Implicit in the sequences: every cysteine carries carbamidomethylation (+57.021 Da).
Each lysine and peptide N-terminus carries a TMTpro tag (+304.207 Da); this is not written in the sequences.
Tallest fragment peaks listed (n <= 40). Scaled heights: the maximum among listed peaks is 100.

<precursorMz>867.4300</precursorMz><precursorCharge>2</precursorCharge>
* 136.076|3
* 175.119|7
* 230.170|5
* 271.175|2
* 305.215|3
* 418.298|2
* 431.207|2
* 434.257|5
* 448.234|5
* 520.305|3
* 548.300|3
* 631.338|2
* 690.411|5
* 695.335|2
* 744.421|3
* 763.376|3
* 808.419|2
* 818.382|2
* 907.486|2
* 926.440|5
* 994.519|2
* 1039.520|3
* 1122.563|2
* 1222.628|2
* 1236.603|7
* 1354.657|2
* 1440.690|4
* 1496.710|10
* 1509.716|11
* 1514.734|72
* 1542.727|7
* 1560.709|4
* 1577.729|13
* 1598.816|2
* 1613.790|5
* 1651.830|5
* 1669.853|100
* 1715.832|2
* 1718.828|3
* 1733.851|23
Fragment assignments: y1 (175.119), y3 (448.234), y6 (763.376), y7 (926.440), y8 (1039.520), b1 (434.257), b2 (548.300), b3 (695.335), b4 (808.419), y2-NH3 (271.175), y3-NH3 (431.207), y9-CH4SO (1122.563), y10-CH4SO (1236.603), b3-CH4SO (631.338), b4-CH4SO (744.421), b5-CH4SO (907.486), b6-CH4SO (994.519), b8-CH4SO (1222.628), b10-NH3 (1542.727), a2 (520.305), p (1733.851), Y immonium (136.076), tag ion (305.215)
ID: ENM[Oxidation]IYSVECLR
Probability: 90%
Modifications: oxidation on M3
Chemical formula: C67[13C]7H121N17[15N]2O24S2
Mass error: +0.3 ppm
Backbone bonds with an ion: 7 of 10
Protein's organism: Python bivittatus
Order not shown by the fragments: S6-E8, C9-L10

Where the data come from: Material from Python bivittatus was analysed. Protein digestion was performed with trypsin. The instrument was Q Exactive HF-X. Charge deconvolution was applied to those fragments whose charge was readable.